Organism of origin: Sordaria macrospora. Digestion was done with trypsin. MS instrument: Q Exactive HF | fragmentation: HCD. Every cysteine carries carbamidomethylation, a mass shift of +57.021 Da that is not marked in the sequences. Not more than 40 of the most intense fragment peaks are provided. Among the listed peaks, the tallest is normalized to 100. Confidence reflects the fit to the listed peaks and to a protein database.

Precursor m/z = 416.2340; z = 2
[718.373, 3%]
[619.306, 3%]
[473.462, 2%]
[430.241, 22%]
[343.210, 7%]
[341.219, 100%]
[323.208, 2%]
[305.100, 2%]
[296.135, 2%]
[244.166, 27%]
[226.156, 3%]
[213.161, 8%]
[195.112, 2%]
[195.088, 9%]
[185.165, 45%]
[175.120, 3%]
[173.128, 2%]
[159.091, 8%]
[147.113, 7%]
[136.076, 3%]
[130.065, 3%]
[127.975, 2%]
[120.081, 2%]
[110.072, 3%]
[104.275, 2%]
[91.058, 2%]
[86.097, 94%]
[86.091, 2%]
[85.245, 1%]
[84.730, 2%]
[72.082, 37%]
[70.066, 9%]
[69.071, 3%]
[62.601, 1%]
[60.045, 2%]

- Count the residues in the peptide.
  Peptide length = 7 residues.

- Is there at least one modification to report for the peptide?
  Negative.

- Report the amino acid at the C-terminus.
  Residue: lysine (K).

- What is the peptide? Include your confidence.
  IVYDPPK, 95%

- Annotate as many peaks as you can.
  y3 = 341.219, immonium L/I = 86.097, a2 = 185.165, immonium V = 72.082, y2 = 244.166, immonium P = 70.066, b2 = 213.161, y1 = 147.113, immonium Y = 136.076, y2-H2O = 226.156, y6 = 718.373, y5 = 619.306, y3-H2O = 323.208, int(PP) = 195.112

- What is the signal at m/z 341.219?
  The ion at m/z 341.219 is y3, corresponding to the last 3 residues (PPK), charge 1+.